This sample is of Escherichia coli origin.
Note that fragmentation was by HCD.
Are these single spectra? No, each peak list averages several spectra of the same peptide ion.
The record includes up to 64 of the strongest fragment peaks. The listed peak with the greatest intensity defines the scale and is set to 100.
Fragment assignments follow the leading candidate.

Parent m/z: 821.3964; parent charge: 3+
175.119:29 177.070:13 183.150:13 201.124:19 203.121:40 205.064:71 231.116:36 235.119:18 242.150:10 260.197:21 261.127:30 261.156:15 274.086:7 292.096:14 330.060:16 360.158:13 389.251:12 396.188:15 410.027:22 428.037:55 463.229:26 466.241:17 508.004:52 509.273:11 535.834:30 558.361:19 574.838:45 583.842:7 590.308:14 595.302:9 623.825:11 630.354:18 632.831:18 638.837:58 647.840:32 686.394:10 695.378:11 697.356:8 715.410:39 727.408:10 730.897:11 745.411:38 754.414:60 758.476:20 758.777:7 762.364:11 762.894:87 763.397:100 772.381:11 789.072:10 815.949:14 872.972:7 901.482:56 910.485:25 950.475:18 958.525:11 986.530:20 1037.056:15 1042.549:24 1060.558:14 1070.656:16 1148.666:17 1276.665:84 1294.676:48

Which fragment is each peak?
y1 +R = 175.12, y17++ = 950.48, y22+++ = 772.38, b2 +M(ox)G = 205.06, b3 +S = 292.10, y9-H3PO4 = 1042.55, y10-H3PO4++ = 590.31, y11-H3PO4 = 1276.67, y11-H3PO4++ = 638.84, y12-H3PO4++ = 695.38, y13-H3PO4++ = 730.90, y15-H3PO4++ = 815.95, y16-H3PO4++ = 872.97, y17-H3PO4++ = 901.48, y19-H3PO4++ = 986.53, y20-H3PO4++ = 1037.06, b3-H2O = 274.09, a2 = 177.07, internal GIA = 242.15

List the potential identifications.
{"M(ox)GSTGIGNGIAIPHGKLEEDT(ph)LR": "99%"}